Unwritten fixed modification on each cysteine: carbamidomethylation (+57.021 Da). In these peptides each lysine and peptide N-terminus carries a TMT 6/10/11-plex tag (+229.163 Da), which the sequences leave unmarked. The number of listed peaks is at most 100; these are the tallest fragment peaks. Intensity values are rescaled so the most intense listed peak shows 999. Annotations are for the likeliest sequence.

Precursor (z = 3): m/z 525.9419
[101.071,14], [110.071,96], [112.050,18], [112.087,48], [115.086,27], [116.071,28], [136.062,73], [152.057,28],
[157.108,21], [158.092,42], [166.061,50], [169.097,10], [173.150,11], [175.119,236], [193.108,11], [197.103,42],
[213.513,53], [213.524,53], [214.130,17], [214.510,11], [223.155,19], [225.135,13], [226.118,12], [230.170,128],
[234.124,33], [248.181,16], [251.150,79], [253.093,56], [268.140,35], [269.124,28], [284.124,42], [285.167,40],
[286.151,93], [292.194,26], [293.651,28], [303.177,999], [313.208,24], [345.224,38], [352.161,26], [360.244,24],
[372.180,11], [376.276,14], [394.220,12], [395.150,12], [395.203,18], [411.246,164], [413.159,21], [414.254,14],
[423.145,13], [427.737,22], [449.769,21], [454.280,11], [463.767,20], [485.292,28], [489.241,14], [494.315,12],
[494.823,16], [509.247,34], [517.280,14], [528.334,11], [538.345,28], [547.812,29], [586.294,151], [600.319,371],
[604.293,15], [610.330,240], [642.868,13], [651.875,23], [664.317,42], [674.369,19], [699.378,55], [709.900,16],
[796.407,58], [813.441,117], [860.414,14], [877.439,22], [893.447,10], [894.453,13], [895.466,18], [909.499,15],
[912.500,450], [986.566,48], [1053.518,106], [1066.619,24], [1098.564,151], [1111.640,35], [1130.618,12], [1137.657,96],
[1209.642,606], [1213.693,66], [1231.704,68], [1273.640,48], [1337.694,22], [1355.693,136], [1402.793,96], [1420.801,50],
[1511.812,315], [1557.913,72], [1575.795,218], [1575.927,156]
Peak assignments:
175.12: y1 +R
303.18: y2 +Q
489.24: y4 +AD
586.29: y5 +P
293.65: y5++
699.38: y6 +L
912.50: y8 +GR
1098.56: y10 +AD
664.32: b4
877.44: b6 +GR
1273.64: b10
157.11: y1-H2O
158.09: y1-NH3
285.17: y2-H2O
286.15: y2-NH3
895.47: y8-NH3
414.25: b2-CH4SO
485.29: b3-CH4SO
600.32: b4-CH4SO
813.44: b6-CH4SO
860.41: b6-NH3
1209.64: b10-CH4SO
1337.69: b11-CH4SO
284.12: internal PAD
101.07: imm Q
112.09: imm R-NH3
230.17: tag ion
Peptide call: M[Oxidation]TADGRLPADQR (99%)
Modified residues: oxidation on M1
Precursor mass error: +0.1 ppm
Intensity explained: 53%
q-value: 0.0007
Protein: Mitochondrial 2-oxoglutarate/malate carrier protein (SLC25A11, Q02978)
Organism: Homo sapiens
Precursor neutral mass: 1574.804 Da
Residues the ladder does not order: M1-T2, A3-D4, G5-R6, A9-D10

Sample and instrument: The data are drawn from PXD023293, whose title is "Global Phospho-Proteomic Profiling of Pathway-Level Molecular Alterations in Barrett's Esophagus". The sample was taken from Homo sapiens. Sample details: material: esophageal biopsy; multiplexed: Barrett's esophagus, paired adjacent normal and non-Barrett's control biopsies. Proteins were digested with trypsin. Acquisition instrument: Q Exactive HF-X. Charge deconvolution was applied to those fragments whose charge was readable.